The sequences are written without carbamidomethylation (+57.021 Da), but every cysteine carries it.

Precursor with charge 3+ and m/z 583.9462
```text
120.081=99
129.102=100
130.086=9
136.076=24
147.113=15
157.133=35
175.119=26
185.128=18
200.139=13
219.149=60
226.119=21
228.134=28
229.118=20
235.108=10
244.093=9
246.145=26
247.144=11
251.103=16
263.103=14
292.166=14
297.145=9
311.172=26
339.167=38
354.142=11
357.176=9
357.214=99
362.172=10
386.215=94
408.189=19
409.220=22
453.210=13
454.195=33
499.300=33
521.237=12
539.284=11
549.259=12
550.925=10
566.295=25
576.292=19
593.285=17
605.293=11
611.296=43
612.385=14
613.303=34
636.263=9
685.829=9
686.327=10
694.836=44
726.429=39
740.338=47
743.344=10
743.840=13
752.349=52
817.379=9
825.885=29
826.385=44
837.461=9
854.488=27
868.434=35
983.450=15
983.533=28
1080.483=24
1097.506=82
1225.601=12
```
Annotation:
m/z 175.119: y1 +R
m/z 409.220: y3 +SF
m/z 611.296: y4 +W(+15.99)
m/z 740.338: y5 +E
m/z 868.434: y6 +K
m/z 1097.506: y8 +ND
m/z 549.259: y8++
m/z 1225.601: y9 +K
m/z 613.303: y9++
m/z 694.836: y10++ +Y
m/z 752.349: y11++ +D
m/z 825.885: y12++ +F
m/z 550.925: y12+++
m/z 247.144: b2 +VF
m/z 362.172: b3 +D
m/z 593.285: y4-H2O
m/z 297.145: y4-H2O++
m/z 1080.483: y8-NH3
m/z 685.829: y10-H2O++
m/z 686.327: y10-NH3++
m/z 743.344: y11-H2O++
m/z 743.840: y11-NH3++
m/z 219.149: a2
m/z 235.108: int(SF)
m/z 263.103: int(FD)
m/z 292.166: int(YK)
m/z 521.237: int(DYKN)
m/z 120.081: imm. F
m/z 136.076: imm. Y
m/z 826.385: y12++ isotope
Suggested sequence: VFDYKNDKEW(+15.99)SFR (99%)
PTMs: oxidation on W10; Elemental formula: C81H112N20O24; Theoretical neutral mass: 1748.8158 Da; Error: +0.5 ppm; Intensity explained: 48%; Backbone bonds with an ion: 10 of 12; Stretches of unproven order: N6-D7, S11-F12

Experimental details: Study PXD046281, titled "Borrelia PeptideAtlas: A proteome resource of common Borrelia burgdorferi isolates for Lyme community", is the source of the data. The sample material stems from Borreliella burgdorferi. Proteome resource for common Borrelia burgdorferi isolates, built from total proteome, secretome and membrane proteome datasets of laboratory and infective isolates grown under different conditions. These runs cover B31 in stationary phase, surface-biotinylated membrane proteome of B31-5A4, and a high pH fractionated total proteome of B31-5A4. The sample: run type: fraction series; strain: B31-5A4; extract: total proteome, high pH reversed-phase fractionation; fraction: fraction 5.